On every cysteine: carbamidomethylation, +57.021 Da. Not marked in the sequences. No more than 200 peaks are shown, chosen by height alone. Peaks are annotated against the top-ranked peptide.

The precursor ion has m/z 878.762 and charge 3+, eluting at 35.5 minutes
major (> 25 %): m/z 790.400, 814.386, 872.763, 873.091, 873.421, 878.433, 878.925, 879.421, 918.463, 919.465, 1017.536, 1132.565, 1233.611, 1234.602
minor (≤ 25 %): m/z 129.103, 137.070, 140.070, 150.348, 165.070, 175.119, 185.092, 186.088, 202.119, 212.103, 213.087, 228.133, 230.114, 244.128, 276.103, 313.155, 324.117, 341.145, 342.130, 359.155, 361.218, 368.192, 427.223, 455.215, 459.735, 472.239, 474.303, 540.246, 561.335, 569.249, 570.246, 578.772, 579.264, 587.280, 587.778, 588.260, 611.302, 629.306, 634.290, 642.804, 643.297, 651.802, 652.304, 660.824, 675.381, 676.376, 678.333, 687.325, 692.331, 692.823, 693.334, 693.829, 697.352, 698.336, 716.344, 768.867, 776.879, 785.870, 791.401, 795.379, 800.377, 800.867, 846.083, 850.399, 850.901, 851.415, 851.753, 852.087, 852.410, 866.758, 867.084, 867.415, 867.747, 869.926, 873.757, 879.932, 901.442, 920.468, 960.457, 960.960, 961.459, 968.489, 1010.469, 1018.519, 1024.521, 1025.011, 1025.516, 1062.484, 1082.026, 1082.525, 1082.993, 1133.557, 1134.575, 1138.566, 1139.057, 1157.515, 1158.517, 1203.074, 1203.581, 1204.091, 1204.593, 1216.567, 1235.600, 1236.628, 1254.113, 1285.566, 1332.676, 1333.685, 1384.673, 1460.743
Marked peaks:
- y11, 1233.61
- y8, 918.46
- y7, 790.40
- y10, 1132.57
- parent-18^3+ iso1, 873.09
- y9, 1017.54
- parent-18^3+ iso2, 873.42
- parent-18^3+, 872.76
- y8 iso1, 919.47
- y6, 675.38
- y21^2+ iso1, 1203.58
- y12, 1332.68
- parent-18^3+ iso3, 873.76
- y7 iso1, 791.40
- y3, 361.22
- b10^2+, 587.78
- b2, 230.11
- b3-17, 342.13
- b11-17^2+, 643.30
- b4-17, 455.22
- y19^2+ iso1, 1082.53
- y21^2+ iso2, 1204.09
- b14-18^2+, 800.38
- b11-17, 1285.57
- y17^2+ iso1, 960.96
- y20^2+, 1138.57
- b9-17, 1010.47
- internal PS, 185.09
- a2, 202.12
- b12-17^2+, 692.82
- y17^2+ iso2, 961.46
- b5-17, 570.25
- y12 iso1, 1333.69
- y8-17, 901.44
- y18^2+, 1024.52
- b3, 359.16
- b2-18, 212.10
- b14-17^2+, 800.87
- b12-18^2+, 692.33
- b3-18, 341.15
- y5, 561.34
- y8 iso2, 920.47
- b5-18, 569.25
- b6-18, 697.35
- b10-17^2+, 579.26
- y13, 1460.74
- b6-17, 698.34
- b10-18^2+, 578.77
- y1, 175.12
- y17^2+, 960.46
- y21^2+, 1203.07
- y8^2+, 459.74
- b11^2+, 651.80
- b7-17, 795.38
- b4, 472.24
- b10-17, 1157.52
- b11-18^2+, 642.80
- y4, 474.30
- b10-17 iso1, 1158.52
- y21^2+ iso3, 1204.59
- y19^2+, 1082.03
- y11-17, 1216.57
- b15-17^2+ iso1, 850.90
- b15-17^2+, 850.40
- b11^2+ iso1, 652.30
- internal DK, 244.13
- b2-17, 213.09
- internal QM(ox), 276.10
- internal QV, 228.13
Suggested sequence: QTEIDKPSQM(ox)QVTDVQDNSISVR [fairly high, 90%]; else QTEIDKP(ox)SQMQVTDVQDNSISVR [very low, 10%]
Calculated mass: 2633.2603 Da
Bonds covered: 17 of 22
Source protein: Fibronectin (Fn1, P04937)
Measured neutral mass: 2633.264 Da
Specificity: one end was not made by the enzyme
Order taken from the database: Q1-T2, P7-M10, S21-V22

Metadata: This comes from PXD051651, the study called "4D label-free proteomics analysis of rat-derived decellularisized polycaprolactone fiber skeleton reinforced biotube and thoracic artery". Derived from Rattus norvegicus. Conditions of this sample: material: decellularized polycaprolactone fiber reinforced biotube. Cleavage enzyme: trypsin. Peptides were fragmented with HCD and the spectra were recorded on Orbitrap Fusion.